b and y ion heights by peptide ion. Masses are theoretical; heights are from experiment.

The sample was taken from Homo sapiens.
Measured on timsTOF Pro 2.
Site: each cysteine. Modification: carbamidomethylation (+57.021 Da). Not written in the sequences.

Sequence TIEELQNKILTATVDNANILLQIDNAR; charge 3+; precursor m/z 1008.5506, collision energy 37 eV
360.199   68.70 = y3, 473.224   36.82 = b4, 475.226   93.26 = y4, 528.314   65.04 = y9 2+, 586.308   55.22 = b5
588.310   65.62 = y5, 591.840   43.55 = b10 2+, 620.854   63.82 = y11 2+, 642.364   57.03 = b11 2+, 677.875   34.96 = y12 2+
677.882   58.30 = b12 2+, 714.367   36.21 = b6, 716.369   60.74 = y6, 728.406   34.96 = b13 2+, 735.389   45.41 = y13 2+
777.940   56.45 = b14 2+, 784.923   40.50 = y14 2+, 829.453   100.00 = y7, 835.447   42.94 = y15 2+, 835.454   44.78 = b15 2+
892.475   63.18 = b16 2+, 921.489   33.74 = y17 2+, 927.994   46.63 = b17 2+, 942.537   42.94 = y8, 956.505   33.74 = b8
985.015   55.22 = b18 2+, 1041.557   94.48 = b19 2+, 1055.621   39.26 = y9, 1069.589   36.21 = b9, 1098.099   34.96 = b20 2+
1098.621   48.46 = y20 2+, 1154.642   51.51 = b21 2+, 1155.642   42.94 = y21 2+, 1169.664   12.88 = y10, 1182.673   30.05 = b10
1218.671   49.07 = b22 2+, 1219.672   42.33 = y22 2+, 1240.701   19.02 = y11, 1275.213   34.35 = b23 2+, 1276.214   55.81 = y23 2+
1283.721   15.33 = b11, 1332.726   35.57 = b24 2+, 1354.744   32.52 = y12, 1354.758   22.08 = b12, 1389.748   38.65 = b25 2+
1425.266   41.72 = b26 2+, 1455.805   20.25 = b13, 1469.771   38.04 = y13, 1554.874   20.25 = b14, 1568.839   6.13 = y14

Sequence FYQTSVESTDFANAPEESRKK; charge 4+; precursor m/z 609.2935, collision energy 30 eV
431.309   44.75 = y3, 439.198   66.65 = b3, 518.341   71.44 = y4, 565.302   70.46 = y10 2+, 638.836   53.32 = y11 2+
696.349   100.00 = y12 2+, 726.346   68.55 = b6, 746.873   75.24 = y13 2+, 790.389   25.71 = y14 2+, 854.910   71.44 = y15 2+
855.388   54.30 = b7, 873.479   65.72 = y7, 942.420   9.52 = b8, 944.516   12.38 = y8

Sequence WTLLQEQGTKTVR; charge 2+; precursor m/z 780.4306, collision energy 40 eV
288.134   67.87 = b2, 375.235   59.13 = y3, 401.218   60.60 = b3, 503.330   28.47 = y4, 514.302   35.77 = b4
604.378   51.81 = y5, 642.361   59.13 = b5, 661.399   37.23 = y6, 771.404   37.23 = b6, 789.458   100.00 = y7
918.500   67.14 = y8, 1046.559   41.60 = y9, 1159.643   7.30 = y10, 1185.626   27.73 = b10, 1272.727   37.23 = y11
1385.742   17.52 = b12

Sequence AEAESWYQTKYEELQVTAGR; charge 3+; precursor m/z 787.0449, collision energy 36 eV
201.087   53.66 = b2, 272.124   100.00 = b3, 303.178   95.80 = y3, 401.167   73.68 = b4, 404.225   39.48 = y4
488.199   30.52 = b5, 503.294   89.45 = y5, 583.296   44.73 = y10 2+, 631.352   83.15 = y6, 647.344   65.77 = y11 2+
674.278   27.37 = b6, 679.307   44.21 = b11 2+, 697.867   27.91 = y12 2+, 743.828   38.43 = b12 2+, 744.436   81.05 = y7
761.897   55.27 = y13 2+, 808.349   36.30 = b13 2+, 837.341   47.90 = b7, 843.428   48.41 = y14 2+, 873.479   43.16 = y8
928.921   52.10 = b15 2+, 936.468   47.90 = y15 2+, 978.455   44.73 = b16 2+, 979.984   76.32 = y16 2+, 1002.521   36.84 = y9
1044.505   35.25 = y17 2+, 1080.024   77.39 = y18 2+, 1144.545   41.06 = y19 2+, 1165.585   46.85 = y10, 1194.543   26.32 = b10
1293.680   16.85 = y11, 1394.727   27.91 = y12, 1486.649   33.15 = b12, 1685.849   28.96 = y14

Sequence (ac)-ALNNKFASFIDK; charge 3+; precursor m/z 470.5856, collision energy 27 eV
262.140   100.00 = y2, 341.182   79.15 = b3, 375.224   80.22 = y3, 478.266   71.88 = y8 2+, 522.292   89.60 = y4
535.287   64.60 = y9 2+, 583.320   70.85 = b5, 592.309   90.62 = y10 2+, 609.324   80.22 = y5, 632.322   59.38 = b11 2+
680.361   15.62 = y6, 730.388   43.75 = b6, 801.425   47.92 = b7, 827.430   50.00 = y7, 955.525   28.12 = y8
1069.568   62.50 = y9